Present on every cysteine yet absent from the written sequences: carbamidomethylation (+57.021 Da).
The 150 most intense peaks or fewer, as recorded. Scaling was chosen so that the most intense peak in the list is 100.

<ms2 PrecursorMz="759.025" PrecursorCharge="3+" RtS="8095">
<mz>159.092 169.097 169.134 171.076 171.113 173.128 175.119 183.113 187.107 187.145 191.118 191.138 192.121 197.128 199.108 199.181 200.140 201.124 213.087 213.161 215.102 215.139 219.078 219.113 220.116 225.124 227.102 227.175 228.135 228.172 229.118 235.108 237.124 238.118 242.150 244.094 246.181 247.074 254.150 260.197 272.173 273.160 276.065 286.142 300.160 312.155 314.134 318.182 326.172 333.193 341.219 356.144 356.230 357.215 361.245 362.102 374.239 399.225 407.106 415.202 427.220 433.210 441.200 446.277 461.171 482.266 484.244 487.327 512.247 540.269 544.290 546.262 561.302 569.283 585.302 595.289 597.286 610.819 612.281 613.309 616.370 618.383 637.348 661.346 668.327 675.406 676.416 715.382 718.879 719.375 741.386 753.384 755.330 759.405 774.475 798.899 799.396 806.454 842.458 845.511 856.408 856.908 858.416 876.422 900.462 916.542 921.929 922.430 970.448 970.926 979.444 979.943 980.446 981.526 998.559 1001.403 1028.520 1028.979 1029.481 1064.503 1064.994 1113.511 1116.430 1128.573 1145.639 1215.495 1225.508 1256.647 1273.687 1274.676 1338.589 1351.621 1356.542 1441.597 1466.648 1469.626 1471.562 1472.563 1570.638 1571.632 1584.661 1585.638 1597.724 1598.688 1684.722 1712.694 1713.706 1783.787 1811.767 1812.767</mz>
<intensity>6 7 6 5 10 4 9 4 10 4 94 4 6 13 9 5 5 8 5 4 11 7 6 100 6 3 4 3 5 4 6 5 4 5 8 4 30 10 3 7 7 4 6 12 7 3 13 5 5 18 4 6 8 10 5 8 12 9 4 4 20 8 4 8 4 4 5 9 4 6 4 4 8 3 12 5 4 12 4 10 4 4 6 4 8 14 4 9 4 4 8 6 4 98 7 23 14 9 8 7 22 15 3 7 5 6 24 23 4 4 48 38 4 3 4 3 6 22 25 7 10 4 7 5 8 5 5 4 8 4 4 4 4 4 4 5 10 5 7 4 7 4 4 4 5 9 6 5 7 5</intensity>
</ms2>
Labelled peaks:
y2 +VK	246.181
y3 +Q	374.239
y4 +I	487.327
y5 +E	616.370
y7 +PE	842.458
y8 +R	998.559
y9 +F	1145.639
y10 +Q	1273.687
y10++	637.348
y11++ +Y	718.879
y12++ +C	798.899
y13++ +D	856.408
y14++ +M	921.929
y15++ +D	979.444
y16++ +V	1028.979
y17++ +A	1064.503
b2 +FA	219.113
b3 +V	318.182
b4 +D	433.210
y2-H2O	228.172
y3-H2O	356.230
y3-NH3	357.215
y8-NH3	981.526
y10-NH3	1256.647
y15-H2O++	970.448
y15-NH3++	970.926
b4-H2O	415.202
a2	191.118
internal AV	171.113
internal VD-CO	187.107
internal PE-CO	199.108
internal QV-CO	200.140
internal VD	215.102
internal DM-CO	219.078
internal PE	227.102
internal QV	228.135
internal IQ	242.150
internal DM	247.074
internal DC	276.065
internal AVD	286.142
internal IQV	341.219
internal PEE	356.144
internal DMD	362.102
internal MDC	407.106
internal VDMD	461.171
internal RPEE	512.247
internal PEEIQ	597.286
a2 M+1	192.121
b2 M+1	220.116
y11++ M+1	719.375
y12++ M+1	799.396
y13++ M+1	856.908
y14++ M+1	922.430
y15++ M+1	979.943
y15++ M+2	980.446
y16++ M+1	1029.481
Plausible peptides:
  FAVDMDCYQFRPEEIQVK, firm
Mods: only the fixed ones; Calculated mass: 2274.0449 Da; Backbone bonds with an ion: 15 of 17; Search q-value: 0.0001; Organism: Caenorhabditis elegans; Precursor neutral mass: 2274.053 Da; Order taken from the database: P12-E13, V17-K18

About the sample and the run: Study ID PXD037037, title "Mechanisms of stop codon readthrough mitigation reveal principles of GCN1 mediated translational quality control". Species listed for the study: Caenorhabditis elegans and Homo sapiens. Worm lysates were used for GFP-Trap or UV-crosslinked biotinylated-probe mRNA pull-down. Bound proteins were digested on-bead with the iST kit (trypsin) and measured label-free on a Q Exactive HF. Cleavage enzyme: trypsin. Peptides were fragmented with HCD and the spectra were recorded on Q Exactive HF.